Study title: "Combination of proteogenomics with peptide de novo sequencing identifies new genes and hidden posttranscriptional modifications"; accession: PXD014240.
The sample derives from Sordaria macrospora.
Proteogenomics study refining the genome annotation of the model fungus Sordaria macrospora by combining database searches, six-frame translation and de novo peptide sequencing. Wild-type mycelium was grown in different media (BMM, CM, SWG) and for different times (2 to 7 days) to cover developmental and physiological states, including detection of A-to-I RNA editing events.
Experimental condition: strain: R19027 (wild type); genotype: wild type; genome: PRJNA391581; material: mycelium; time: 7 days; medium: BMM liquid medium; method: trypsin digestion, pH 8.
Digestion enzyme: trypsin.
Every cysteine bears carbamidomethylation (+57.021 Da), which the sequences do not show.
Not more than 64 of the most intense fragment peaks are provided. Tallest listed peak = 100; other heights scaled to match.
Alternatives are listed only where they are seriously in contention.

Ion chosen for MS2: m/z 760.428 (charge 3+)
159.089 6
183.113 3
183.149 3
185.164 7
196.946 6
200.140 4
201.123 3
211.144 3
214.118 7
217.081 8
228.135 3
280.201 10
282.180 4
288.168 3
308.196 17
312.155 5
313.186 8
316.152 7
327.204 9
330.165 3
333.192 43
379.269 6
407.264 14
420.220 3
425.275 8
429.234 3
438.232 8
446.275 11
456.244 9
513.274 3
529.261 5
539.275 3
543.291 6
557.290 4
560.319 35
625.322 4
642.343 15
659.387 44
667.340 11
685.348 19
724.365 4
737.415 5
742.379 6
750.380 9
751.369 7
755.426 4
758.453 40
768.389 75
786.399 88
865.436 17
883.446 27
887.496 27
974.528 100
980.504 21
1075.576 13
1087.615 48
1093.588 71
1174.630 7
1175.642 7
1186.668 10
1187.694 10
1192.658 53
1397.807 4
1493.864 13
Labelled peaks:
| m/z | ion |
|---|---|
| 333.192 | y2 +WK |
| 446.275 | y3 +I |
| 560.319 | y4 +N |
| 659.387 | y5 +V |
| 758.453 | y6 +V |
| 887.496 | y7 +E |
| 974.528 | y8 +S |
| 1087.615 | y9 +L |
| 1186.668 | y10 +V |
| 1493.864 | y13 +PPL |
| 456.244 | b5 |
| 557.290 | b6 +T |
| 685.348 | b7 +Q |
| 786.399 | b8 +T |
| 883.446 | b9 +P |
| 980.504 | b10 +P |
| 1093.588 | b11 +L |
| 1192.658 | b12 +V |
| 543.291 | y4-NH3 |
| 438.232 | b5-H2O |
| 539.275 | b6-H2O |
| 667.340 | b7-H2O |
| 768.389 | b8-H2O |
| 865.436 | b9-H2O |
| 1075.576 | b11-H2O |
| 1174.630 | b12-H2O |
| 1175.642 | b12-NH3 |
| 228.135 | a3 |
| 183.113 | int(TV-H2O) |
| 183.149 | int(PL-CO) |
| 201.123 | int(TV) |
| 211.144 | int(PL) |
| 214.118 | int(VN) |
| 217.081 | int(SE) |
| 308.196 | int(PPL) |
| 312.155 | int(LSE-H2O) |
| 313.186 | int(VVN) |
| 316.152 | int(SEV) |
| 327.204 | int(VNI) |
| 330.165 | int(LSE) |
| 407.264 | int(PPLV) |
| 429.234 | int(VLSE) |
| 159.089 | imm. W |
Match: TPGTVTQTPPLVLSEVVNIWK 0.98
Calculated monoisotopic mass: 2278.2573 Da
Explained intensity: 88%
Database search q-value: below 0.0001
Precursor neutral mass: 2278.262 Da